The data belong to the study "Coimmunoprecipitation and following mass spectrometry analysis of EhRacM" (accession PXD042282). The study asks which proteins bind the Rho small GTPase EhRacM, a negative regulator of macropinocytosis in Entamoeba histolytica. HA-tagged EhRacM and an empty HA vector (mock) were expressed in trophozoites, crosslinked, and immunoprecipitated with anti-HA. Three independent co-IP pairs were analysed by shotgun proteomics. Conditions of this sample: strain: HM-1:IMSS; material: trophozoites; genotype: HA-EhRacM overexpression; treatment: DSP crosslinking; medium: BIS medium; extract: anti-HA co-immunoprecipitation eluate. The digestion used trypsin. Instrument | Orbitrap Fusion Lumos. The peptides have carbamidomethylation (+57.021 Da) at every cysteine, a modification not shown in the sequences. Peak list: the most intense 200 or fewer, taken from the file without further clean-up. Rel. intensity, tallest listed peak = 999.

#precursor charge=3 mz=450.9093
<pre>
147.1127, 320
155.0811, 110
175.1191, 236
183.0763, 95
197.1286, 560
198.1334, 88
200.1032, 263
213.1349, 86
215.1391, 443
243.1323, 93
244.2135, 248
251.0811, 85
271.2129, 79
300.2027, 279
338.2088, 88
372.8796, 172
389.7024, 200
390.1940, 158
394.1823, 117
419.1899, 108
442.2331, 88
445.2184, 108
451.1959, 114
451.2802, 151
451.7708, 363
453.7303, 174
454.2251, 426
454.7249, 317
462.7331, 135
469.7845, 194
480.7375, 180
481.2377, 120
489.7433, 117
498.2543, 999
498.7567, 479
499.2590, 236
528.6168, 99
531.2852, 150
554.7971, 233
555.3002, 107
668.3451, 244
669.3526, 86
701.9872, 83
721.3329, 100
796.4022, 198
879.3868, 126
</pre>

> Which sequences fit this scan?
ELIAQQHQQQK
Confidence: near certain

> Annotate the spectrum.
147.1127 y1; 200.1032 internal AQ; 215.1391 a2; 243.1323 b2; 338.2088 b3-H2O; 390.1940 y6-NH3^2+; 394.1823 internal QQH; 454.2251 y7-NH3^2+; 454.7249 y7-NH3^2+ isotope; 462.7331 y7^2+; 489.7433 y8-NH3^2+; 498.2543 y8^2+; 498.7567 y8^2+ isotope; 499.2590 y8^2+ 2nd isotope; 531.2852 y4; 554.7971 y9^2+; 555.3002 y9^2+ isotope; 668.3451 y5; 669.3526 y5 isotope; 796.4022 y6